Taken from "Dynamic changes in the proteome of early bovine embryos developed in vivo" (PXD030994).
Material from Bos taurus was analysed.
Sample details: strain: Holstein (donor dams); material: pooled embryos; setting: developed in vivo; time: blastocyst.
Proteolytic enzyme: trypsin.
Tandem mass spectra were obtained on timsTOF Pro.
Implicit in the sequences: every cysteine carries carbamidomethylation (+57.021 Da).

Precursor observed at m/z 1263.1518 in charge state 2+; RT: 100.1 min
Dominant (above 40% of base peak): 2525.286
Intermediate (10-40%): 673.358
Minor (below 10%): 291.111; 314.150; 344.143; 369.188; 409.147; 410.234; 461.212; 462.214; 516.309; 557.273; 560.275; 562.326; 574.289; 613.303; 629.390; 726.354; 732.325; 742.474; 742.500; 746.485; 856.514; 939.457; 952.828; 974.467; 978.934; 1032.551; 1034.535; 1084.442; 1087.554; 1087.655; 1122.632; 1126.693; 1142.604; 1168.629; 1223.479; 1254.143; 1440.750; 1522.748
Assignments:
2525.286	parent
673.358	b7
574.289	b6
629.390	y5
856.514	y7
461.212	b5
742.474	y6
516.309	y4
1254.143	parent-H2O 2+
Likeliest peptide: GGQAFIVGDQISFADYNLLDLLR, probability 0.90
Elemental formula: C115H177N29O35; Theoretical neutral mass: 2524.2962 Da; Precursor mass error: -2.8 ppm; Explained intensity: 67%; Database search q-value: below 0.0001; Neutral mass: 2524.289 Da; Stretches of unproven order: G1-F5, G8-Y16, D20-R23